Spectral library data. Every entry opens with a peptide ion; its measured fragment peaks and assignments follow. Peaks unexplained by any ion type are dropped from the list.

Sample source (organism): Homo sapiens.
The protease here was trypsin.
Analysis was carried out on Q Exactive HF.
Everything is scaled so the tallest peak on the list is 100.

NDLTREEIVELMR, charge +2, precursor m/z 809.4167
1443.704=29 "b12";
1415.707=13 "a12";
1312.656=25 "b11";
1258.651=25 "y10-NH3";
1199.587=65 "b10";
1157.596=14 "y9-NH3";
1070.531=22 "b9";
1018.519=46 "y8";
971.465=23 "b8";
889.475=19 "y7";
858.388=22 "b7";
800.904=49 "parent-NH3 2+";
800.415=13 "parent-H2O 2+";
760.435=25 "y6";
694.880=96 "y11 2+";
647.354=23 "y5";
600.307=13 "b5";
419.240=45 "y3";
343.161=13 "b3";
289.130=21 "y2-NH3";
230.077=32 "b2";
175.118=100 "y1";
158.092=19 "y1-NH3"
Confidence in the match: high, 99%

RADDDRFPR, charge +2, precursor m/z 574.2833
859.362=7 "b7-NH3";
805.393=18 "y6";
788.367=9 "y6-NH3";
690.372=38 "y5";
673.343=32 "y5-NH3";
672.353=11 "y5-H2O";
565.772=94 "parent-NH3 2+";
565.279=74 "parent-H2O 2+";
558.315=11 "y4-NH3";
555.218=10 "b5-H2O";
496.232=31 "y8 2+";
487.226=9 "b8 2+";
458.198=100 "b4";
441.171=7 "b4-NH3";
440.188=7 "b4-H2O";
419.242=34 "y3";
343.171=70 "b3";
272.170=21 "y2";
255.145=9 "y2-NH3";
175.119=11 "y1";
157.109=23 "y1-H2O"
Confidence in the match: high, 99%